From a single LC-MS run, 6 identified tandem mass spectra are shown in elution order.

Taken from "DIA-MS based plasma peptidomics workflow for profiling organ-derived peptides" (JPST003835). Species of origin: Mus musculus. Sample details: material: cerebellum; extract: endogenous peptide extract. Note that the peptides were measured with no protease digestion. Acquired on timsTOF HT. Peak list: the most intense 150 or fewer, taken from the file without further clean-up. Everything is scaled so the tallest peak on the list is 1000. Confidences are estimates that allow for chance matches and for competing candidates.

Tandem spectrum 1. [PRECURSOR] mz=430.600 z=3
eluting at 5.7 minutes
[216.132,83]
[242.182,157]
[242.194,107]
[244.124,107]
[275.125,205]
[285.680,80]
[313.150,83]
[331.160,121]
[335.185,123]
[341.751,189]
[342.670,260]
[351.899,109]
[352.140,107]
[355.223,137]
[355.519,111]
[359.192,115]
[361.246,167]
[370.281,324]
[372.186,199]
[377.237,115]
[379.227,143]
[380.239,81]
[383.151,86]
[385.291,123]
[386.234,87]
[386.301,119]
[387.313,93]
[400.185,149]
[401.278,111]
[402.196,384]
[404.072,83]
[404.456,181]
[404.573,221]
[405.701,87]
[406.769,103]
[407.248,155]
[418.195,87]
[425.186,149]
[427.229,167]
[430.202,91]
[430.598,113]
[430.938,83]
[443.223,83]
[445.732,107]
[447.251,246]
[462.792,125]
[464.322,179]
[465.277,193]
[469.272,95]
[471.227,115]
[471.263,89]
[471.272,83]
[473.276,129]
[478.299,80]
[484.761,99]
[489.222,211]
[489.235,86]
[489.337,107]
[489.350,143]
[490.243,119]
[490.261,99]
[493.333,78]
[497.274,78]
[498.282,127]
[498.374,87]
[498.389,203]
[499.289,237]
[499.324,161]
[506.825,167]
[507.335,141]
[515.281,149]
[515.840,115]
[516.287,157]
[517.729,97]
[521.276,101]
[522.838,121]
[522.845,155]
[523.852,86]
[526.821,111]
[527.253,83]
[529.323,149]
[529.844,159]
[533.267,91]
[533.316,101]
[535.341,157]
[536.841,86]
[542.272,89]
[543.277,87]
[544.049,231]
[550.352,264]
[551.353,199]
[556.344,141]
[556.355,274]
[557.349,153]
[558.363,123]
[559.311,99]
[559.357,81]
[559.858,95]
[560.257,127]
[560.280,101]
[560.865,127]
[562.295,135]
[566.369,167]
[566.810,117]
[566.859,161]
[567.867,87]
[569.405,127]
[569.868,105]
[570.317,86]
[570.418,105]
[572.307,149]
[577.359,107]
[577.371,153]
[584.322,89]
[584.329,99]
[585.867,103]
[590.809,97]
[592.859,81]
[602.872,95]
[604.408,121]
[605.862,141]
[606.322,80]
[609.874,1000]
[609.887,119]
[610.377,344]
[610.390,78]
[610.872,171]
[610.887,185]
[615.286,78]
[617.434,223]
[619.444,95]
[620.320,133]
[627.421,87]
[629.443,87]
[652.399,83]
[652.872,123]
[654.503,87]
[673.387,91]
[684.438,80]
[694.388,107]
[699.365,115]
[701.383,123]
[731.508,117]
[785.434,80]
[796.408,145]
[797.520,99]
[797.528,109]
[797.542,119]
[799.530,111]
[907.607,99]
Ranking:
- ASSKDAIKKKLT, probability 99%
Peak identities: 609.874 = y11²⁺; 610.377 = y11²⁺ isotope; 617.434 = y5; 489.222 = b5; 465.277 = b9²⁺; 361.246 = y3; 566.369 = y10²⁺; 522.845 = y9²⁺; 557.349 = y10-H2O²⁺; 529.323 = b10²⁺; 560.257 = b6; 471.227 = b5-H2O; 430.598 = precursor³⁺; 401.278 = y7²⁺; 489.337 = y4; 577.359 = b11-NH3²⁺; 585.867 = b11²⁺

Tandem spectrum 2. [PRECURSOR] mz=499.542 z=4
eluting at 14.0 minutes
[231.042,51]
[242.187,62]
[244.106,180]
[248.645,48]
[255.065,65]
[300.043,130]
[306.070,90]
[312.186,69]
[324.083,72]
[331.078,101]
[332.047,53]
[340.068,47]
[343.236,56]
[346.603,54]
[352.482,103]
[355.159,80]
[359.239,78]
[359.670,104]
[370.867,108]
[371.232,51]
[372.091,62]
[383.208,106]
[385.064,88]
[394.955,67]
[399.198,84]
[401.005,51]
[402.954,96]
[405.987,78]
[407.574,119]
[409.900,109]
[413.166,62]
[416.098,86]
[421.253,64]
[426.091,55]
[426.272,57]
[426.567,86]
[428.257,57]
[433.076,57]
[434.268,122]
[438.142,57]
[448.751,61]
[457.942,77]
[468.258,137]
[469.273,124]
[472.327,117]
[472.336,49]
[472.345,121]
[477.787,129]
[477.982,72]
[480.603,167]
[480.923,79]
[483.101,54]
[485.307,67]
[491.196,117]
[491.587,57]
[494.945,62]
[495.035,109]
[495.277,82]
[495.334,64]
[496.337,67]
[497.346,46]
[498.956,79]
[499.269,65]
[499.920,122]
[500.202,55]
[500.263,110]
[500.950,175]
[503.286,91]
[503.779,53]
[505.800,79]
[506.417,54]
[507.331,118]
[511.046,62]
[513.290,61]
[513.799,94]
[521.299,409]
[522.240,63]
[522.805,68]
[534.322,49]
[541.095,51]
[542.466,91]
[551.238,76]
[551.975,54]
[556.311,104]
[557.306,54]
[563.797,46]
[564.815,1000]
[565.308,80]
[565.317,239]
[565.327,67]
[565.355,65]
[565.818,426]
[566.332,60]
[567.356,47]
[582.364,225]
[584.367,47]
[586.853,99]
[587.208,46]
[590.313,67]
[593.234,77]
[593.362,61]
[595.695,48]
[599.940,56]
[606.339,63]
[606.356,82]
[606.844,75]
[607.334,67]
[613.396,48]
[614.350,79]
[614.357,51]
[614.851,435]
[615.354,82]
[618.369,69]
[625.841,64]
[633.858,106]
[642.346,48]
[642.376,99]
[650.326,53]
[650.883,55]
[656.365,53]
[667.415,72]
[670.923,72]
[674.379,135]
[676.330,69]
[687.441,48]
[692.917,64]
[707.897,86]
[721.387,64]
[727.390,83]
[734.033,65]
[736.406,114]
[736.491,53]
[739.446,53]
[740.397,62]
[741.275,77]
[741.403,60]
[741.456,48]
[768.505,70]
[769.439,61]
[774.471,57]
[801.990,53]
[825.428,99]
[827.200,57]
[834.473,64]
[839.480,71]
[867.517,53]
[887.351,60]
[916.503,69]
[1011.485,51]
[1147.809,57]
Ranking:
- KLSPVGWVSSSHGKRRLT, probability 90%
Peak identities: 564.815 = b11²⁺; 521.299 = b10²⁺; 565.317 = b11²⁺ isotope; 582.364 = b6; 477.787 = y8²⁺; 469.273 = y8-NH3²⁺; 434.268 = y7²⁺; 507.331 = b5-H2O; 409.900 = y11³⁺; 495.035 = precursor-H2O⁴⁺; 556.311 = y15³⁺; 727.390 = y13-NH3²⁺; 495.277 = precursor-NH3⁴⁺; 614.350 = y11²⁺; 242.187 = b2; 426.272 = b4; 867.517 = b8

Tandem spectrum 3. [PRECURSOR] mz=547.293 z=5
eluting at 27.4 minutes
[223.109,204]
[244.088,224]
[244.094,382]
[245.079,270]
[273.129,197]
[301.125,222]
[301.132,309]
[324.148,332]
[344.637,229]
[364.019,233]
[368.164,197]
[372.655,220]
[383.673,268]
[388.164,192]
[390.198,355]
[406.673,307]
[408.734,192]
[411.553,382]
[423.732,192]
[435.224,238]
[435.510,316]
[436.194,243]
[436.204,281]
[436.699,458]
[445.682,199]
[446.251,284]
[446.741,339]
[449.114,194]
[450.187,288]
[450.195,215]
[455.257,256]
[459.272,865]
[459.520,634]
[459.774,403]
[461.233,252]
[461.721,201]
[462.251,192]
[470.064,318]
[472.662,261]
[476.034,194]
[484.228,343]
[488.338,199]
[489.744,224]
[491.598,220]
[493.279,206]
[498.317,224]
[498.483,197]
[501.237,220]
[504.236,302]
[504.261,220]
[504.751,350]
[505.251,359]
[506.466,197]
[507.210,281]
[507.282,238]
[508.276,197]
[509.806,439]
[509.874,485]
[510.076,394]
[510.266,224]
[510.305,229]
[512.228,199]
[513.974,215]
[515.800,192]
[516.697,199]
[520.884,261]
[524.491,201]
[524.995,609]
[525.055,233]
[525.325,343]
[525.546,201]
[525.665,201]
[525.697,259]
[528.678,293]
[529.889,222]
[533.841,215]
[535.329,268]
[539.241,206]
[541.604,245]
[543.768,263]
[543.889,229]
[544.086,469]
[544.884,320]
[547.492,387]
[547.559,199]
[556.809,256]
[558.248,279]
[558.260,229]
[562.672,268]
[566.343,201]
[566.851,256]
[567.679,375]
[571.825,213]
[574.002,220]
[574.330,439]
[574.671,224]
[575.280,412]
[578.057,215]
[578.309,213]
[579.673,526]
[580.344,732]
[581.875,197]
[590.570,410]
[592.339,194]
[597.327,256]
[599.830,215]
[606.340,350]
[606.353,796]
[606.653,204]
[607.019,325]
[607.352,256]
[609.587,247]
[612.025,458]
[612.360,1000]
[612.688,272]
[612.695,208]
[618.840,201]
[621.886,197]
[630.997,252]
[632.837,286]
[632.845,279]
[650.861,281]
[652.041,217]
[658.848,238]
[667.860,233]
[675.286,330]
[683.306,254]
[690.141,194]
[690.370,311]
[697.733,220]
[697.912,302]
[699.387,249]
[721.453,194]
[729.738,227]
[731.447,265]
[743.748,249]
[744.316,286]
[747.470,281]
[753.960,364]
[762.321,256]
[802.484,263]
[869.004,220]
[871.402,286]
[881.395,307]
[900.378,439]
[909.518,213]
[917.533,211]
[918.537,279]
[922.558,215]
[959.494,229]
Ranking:
- STWHYSHPPLLERLQALKNAKQD, probability 90%
Peak identities: 612.360 = y16³⁺ isotope; 579.673 = y15³⁺; 544.086 = precursor-NH3⁵⁺ isotope; 612.025 = y16³⁺; 575.280 = y5; 244.094 = y2-H2O; 390.198 = y3; 484.228 = a4; 675.286 = b5; 450.187 = b7²⁺; 744.316 = b6-H2O; 558.248 = y5-NH3; 245.079 = y2-NH3; 762.321 = b6; 461.233 = y4; 543.889 = precursor-NH3⁵⁺; 529.889 = y22⁵⁺; 372.655 = b6-H2O²⁺; 869.004 = y15²⁺; 917.533 = y16²⁺; 612.695 = y16³⁺ 2nd isotope; 512.228 = b4; 508.276 = y9²⁺; 408.734 = y7²⁺

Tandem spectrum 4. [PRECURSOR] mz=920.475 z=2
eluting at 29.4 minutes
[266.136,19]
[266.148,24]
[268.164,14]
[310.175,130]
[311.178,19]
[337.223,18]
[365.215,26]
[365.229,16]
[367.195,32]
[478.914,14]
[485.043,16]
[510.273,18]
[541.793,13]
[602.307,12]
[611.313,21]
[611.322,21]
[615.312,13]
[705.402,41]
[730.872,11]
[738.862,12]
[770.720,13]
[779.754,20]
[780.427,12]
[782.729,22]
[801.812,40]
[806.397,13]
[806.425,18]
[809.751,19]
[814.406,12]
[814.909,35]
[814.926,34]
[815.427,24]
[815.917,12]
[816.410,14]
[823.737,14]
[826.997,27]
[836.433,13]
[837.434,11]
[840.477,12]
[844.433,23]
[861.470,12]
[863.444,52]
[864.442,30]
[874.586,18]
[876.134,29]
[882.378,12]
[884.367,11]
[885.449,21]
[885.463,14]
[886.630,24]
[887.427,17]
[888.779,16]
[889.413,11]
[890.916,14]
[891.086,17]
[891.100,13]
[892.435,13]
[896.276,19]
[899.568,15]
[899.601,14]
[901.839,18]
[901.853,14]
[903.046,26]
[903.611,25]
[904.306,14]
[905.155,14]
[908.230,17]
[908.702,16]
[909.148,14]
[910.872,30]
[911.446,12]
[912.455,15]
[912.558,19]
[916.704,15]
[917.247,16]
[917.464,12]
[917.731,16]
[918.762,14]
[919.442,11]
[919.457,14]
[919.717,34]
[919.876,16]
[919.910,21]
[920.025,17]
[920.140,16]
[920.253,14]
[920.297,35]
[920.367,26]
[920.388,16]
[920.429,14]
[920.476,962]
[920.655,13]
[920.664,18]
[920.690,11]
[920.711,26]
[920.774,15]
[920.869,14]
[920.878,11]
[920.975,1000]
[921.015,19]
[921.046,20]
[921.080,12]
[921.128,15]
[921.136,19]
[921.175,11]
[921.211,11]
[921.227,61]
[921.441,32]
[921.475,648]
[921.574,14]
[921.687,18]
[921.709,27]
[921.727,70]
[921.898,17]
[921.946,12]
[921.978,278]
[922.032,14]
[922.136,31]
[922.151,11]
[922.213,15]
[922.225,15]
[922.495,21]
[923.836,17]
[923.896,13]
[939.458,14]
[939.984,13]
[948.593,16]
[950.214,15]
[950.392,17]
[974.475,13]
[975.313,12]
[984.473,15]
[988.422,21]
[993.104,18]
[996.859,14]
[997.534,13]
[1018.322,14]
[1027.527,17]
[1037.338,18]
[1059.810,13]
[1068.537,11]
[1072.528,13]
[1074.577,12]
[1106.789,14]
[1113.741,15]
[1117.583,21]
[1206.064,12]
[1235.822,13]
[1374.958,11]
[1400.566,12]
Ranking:
- APPVPSRPGASPDPFGPPP, probability 90%
Peak identities: 310.175 = y3; 705.402 = b7; 367.195 = y4; 365.215 = b4; 266.148 = b3; 611.322 = y6; 311.178 = y3 isotope; 337.223 = a4; 836.433 = y17²⁺; 615.312 = b13²⁺; 814.406 = b17²⁺

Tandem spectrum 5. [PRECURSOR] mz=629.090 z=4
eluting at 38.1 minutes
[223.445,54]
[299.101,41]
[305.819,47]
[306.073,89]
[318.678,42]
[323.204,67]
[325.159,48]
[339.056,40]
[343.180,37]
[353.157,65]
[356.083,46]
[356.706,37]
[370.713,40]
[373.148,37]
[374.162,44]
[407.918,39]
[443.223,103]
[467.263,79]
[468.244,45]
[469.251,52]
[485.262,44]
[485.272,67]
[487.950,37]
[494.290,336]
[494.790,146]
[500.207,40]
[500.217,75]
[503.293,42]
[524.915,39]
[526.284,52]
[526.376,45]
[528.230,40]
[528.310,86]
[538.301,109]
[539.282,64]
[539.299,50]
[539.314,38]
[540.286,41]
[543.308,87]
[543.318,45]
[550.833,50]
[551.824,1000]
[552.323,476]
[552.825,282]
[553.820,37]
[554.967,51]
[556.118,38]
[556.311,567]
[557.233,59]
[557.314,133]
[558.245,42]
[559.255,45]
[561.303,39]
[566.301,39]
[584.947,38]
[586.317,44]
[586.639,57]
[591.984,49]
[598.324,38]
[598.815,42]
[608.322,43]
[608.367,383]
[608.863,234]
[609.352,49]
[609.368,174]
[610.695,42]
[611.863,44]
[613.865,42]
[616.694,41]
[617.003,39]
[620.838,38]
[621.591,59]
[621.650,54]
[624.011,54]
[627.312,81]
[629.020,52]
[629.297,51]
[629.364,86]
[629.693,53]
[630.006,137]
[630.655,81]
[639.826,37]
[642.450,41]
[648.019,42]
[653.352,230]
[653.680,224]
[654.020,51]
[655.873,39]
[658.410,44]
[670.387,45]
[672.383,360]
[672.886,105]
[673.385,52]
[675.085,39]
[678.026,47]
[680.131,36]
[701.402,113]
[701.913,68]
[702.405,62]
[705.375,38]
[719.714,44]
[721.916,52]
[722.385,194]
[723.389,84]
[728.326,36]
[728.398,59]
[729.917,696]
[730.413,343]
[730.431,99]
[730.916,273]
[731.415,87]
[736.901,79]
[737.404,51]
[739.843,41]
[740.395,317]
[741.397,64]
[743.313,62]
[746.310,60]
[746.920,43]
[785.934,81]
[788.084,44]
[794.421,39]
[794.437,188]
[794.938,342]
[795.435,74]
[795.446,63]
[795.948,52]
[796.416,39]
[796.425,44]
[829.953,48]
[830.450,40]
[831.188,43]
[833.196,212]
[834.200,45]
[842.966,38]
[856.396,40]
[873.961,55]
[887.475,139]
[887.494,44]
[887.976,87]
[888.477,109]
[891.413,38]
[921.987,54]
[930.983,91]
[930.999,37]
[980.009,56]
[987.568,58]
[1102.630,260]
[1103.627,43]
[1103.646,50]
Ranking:
- QVLSGAPSWEGWIPSNYLRKKP, probability 90%
Peak identities: 551.824 = y9²⁺; 729.917 = y12²⁺; 556.311 = b6; 552.323 = y9²⁺ isotope; 608.367 = y10²⁺; 730.413 = y12²⁺ isotope; 794.938 = y13²⁺ isotope; 494.290 = y8-H2O²⁺; 740.395 = b8; 552.825 = y9²⁺ 2nd isotope; 730.916 = y12²⁺ 2nd isotope; 1102.630 = y9; 653.352 = b7; 722.385 = b8-H2O; 794.437 = y13²⁺; 494.790 = y8-H2O²⁺ isotope; 887.475 = y14²⁺; 557.314 = b6 isotope; 701.402 = y11²⁺; 538.301 = b6-H2O; 888.477 = y14²⁺ 2nd isotope; 930.983 = y15²⁺; 731.415 = y12²⁺ 3rd isotope; 887.976 = y14²⁺ isotope; 543.308 = y9-NH3²⁺; 528.310 = a6; 723.389 = b8-H2O isotope; 785.934 = y13-NH3²⁺; 467.263 = b5-H2O; 500.217 = internal PSWE; 795.435 = y13²⁺ 2nd isotope; 485.272 = b5; 323.204 = b3-H2O; 741.397 = b8 isotope; 539.282 = b6-NH3; 795.446 = y13²⁺ 2nd isotope; 743.313 = internal PSWEGW; 557.233 = internal PSWEG; 987.568 = y8-H2O; 921.987 = y15-H2O²⁺; 795.948 = y13²⁺ 3rd isotope; 539.299 = b6-H2O isotope; 591.984 = y14³⁺; 468.244 = b5-NH3; 1103.627 = y9 isotope; 503.293 = y8²⁺; 540.286 = b6-NH3 isotope; 373.148 = internal WEG

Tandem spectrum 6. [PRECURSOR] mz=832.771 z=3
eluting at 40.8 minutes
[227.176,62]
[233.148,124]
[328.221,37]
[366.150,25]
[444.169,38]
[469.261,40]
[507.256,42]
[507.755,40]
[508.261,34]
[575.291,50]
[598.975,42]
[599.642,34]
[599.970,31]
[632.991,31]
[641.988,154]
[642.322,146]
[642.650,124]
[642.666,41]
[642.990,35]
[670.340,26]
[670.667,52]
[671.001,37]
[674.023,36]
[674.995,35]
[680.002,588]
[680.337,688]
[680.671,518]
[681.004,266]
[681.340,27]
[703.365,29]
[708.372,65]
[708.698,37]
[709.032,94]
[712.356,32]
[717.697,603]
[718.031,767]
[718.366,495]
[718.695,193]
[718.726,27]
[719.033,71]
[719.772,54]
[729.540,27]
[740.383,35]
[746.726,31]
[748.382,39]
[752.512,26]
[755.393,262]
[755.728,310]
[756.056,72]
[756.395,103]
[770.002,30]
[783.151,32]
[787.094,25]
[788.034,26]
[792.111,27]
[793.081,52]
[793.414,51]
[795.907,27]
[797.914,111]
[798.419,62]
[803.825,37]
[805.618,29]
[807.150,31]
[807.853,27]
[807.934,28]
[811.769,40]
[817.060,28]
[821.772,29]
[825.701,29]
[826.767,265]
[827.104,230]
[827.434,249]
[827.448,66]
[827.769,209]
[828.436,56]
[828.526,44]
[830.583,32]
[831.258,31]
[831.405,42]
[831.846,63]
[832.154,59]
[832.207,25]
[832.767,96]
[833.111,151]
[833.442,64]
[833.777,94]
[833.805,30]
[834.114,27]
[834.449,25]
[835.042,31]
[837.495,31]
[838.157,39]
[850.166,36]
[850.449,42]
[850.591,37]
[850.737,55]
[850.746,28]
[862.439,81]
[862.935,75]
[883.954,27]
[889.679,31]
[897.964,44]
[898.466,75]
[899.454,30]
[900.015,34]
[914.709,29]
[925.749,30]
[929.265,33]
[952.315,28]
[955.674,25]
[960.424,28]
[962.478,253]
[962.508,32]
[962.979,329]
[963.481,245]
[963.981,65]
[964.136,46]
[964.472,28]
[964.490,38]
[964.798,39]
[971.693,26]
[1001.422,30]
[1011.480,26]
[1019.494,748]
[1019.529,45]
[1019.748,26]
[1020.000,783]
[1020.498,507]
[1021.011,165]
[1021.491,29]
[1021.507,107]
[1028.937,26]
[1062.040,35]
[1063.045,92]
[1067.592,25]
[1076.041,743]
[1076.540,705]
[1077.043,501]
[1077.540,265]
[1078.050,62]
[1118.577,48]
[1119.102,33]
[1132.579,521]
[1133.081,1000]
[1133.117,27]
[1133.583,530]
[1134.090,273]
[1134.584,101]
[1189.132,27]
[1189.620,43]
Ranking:
- [Acetyl]-TSRRWFHPNITGVEAENLLLT, probability 99%
Peak identities: 1133.081 = b19²⁺ isotope; 1020.000 = b17²⁺ isotope; 1019.494 = b17²⁺; 1076.041 = b18²⁺; 1076.540 = b18²⁺ isotope; 1133.583 = b19²⁺ 2nd isotope; 1132.579 = b19²⁺; 1020.498 = b17²⁺ 2nd isotope; 1077.043 = b18²⁺ 2nd isotope; 962.979 = b16²⁺ isotope; 1134.090 = b19²⁺ 3rd isotope; 1077.540 = b18²⁺ 3rd isotope; 826.767 = precursor-H2O³⁺; 962.478 = b16²⁺; 827.434 = precursor-H2O³⁺ 2nd isotope; 963.481 = b16²⁺ 2nd isotope; 827.104 = precursor-H2O³⁺ isotope; 827.769 = precursor-H2O³⁺ 3rd isotope; 233.148 = y2; 797.914 = b13²⁺; 832.767 = precursor³⁺; 862.439 = b14²⁺; 898.466 = b15²⁺ isotope; 862.935 = b14²⁺ isotope; 963.981 = b16²⁺ 3rd isotope; 798.419 = b13²⁺ isotope; 897.964 = b15²⁺; 507.256 = b7²⁺; 507.755 = b7²⁺ isotope; 748.382 = b12²⁺; 328.221 = y3-H2O; 508.261 = b7²⁺ 2nd isotope; 712.356 = b5-NH3; 1189.132 = b20²⁺